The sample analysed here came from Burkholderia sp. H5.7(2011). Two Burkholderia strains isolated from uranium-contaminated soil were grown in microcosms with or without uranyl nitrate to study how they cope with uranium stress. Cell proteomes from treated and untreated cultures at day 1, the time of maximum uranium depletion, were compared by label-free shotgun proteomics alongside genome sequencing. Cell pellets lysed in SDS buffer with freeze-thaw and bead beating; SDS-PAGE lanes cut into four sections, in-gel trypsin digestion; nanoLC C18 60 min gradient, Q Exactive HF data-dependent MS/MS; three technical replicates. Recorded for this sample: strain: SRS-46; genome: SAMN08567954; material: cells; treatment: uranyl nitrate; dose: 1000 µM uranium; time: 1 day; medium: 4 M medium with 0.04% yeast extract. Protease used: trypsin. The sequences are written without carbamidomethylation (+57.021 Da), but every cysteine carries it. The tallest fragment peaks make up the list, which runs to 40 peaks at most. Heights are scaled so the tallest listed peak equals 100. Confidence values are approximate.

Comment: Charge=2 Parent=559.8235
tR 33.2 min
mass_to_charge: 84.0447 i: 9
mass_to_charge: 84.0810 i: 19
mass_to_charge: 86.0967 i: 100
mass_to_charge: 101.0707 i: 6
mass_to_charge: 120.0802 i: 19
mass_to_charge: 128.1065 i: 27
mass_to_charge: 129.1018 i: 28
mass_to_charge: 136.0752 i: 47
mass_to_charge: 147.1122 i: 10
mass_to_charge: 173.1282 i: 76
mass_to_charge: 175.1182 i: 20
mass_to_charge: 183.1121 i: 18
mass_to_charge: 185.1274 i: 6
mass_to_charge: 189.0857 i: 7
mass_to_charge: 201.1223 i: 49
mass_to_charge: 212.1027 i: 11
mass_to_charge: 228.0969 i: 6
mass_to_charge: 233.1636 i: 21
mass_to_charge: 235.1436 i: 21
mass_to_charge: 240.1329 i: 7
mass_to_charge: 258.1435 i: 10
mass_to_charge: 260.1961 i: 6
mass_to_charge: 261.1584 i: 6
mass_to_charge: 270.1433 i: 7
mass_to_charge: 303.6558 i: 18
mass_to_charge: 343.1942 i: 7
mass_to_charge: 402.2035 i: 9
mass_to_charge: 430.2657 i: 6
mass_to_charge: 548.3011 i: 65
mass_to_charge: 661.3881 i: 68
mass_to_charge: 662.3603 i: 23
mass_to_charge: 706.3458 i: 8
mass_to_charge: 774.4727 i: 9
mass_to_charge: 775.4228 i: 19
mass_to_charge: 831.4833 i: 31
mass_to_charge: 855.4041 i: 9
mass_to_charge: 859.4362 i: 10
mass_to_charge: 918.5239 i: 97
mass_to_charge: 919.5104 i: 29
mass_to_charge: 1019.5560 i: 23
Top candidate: VTSGLLSSNLK [99%]
Elemental formula: C48H87N13O17 | Precursor mass error: -1.6 ppm | Observed mass: 1117.632 Da | Specificity: one end was not made by the enzyme | Order taken from the database: S7-N9
Ion assignments: 84.0810: imm. K-NH3, 86.0967: imm. L/I, 129.1018: y1-H2O, 147.1122: y1, 173.1282: a2, 183.1121: b2-H2O, 189.0857: internal TS, 201.1223: b2, 240.1329: internal SGL-H2O, 258.1435: internal SGL, 260.1961: y2, 270.1433: b3-H2O, 548.3011: y5, 661.3881: y6, 774.4727: y7, 831.4833: y8, 859.4362: b9, 918.5239: y9, 1019.5560: y10